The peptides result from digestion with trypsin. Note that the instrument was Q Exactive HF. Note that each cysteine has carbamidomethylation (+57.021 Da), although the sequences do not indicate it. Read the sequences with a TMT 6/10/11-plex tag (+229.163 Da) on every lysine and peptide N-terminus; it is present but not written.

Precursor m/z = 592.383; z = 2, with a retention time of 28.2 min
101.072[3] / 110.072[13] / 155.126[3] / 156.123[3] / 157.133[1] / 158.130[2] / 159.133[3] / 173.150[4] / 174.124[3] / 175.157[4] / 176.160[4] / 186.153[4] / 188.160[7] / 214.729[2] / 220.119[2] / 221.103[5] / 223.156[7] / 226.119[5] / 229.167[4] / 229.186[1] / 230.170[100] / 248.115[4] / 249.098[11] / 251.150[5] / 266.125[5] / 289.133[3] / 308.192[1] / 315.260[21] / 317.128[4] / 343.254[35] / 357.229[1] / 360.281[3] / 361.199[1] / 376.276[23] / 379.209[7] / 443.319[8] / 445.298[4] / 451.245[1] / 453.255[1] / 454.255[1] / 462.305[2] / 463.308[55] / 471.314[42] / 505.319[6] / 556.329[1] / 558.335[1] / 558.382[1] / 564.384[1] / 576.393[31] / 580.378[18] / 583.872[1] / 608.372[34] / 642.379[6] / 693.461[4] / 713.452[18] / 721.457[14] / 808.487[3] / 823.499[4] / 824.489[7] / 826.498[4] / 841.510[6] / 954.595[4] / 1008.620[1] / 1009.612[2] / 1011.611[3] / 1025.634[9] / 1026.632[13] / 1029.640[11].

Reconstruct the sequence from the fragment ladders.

The precursor is at m/z 592.383, its charge is 2+, and its neutral mass is 1182.751 Da.

y series | from C-terminus | start H2O + H+ (19.018):
y1 376.276: +357.258 = K(+229.16)
y2 463.308: +87.032 = S
y3 576.393: +113.085 = L/I
y4 713.452: +137.059 = H
y ion 841.510: +128.058 = a gap (could be Q, or A + G, in either order)
Whole peptide (MH+) minus the last y ion: 342.25 = L/I with the terminal +229.16

b ladder from the N-terminus, baseline proton = 1.007:
b1 343.254: +342.247 = L/I with the terminal +229.16
b ion 471.314: +128.060 = a gap (could be Q, or A + G, in either order)
b ion 608.372: +137.058 = H
b ion 721.457: +113.085 = L/I
b ion 808.487: +87.030 = S
The last b ion falls 357.26 short of MH+ minus water, which corresponds to K(+229.16)

That gives L{128.060}HLSK; these steps do not settle the rest. Mass does not tell L from I, so L stands for either.

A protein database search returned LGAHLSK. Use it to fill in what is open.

GA accounts for the 128.060 gap (calc. 128.059).
Peptide mass: 1182.749 Da (calculated).

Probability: 0.95
Interpreted peaks: y1 (376.276), y2 (463.308), y3 (576.393), y4 (713.452), y4++ (357.229), y6 (841.510), b1 (343.254), b3 (471.314), b4 (608.372), b5 (721.457), b6 (808.487), y2-H2O (445.298), y3-H2O (558.382), y6-H2O (823.499), y6-NH3 (824.489), a1 (315.260), a3 (443.319), a4 (580.378), a5 (693.461), prec-NH3++ (583.872), int HL-CO (223.156), int HL (251.150), int GAH (266.125), int GAHL (379.209), imm(H) (110.072), intact tag (230.170)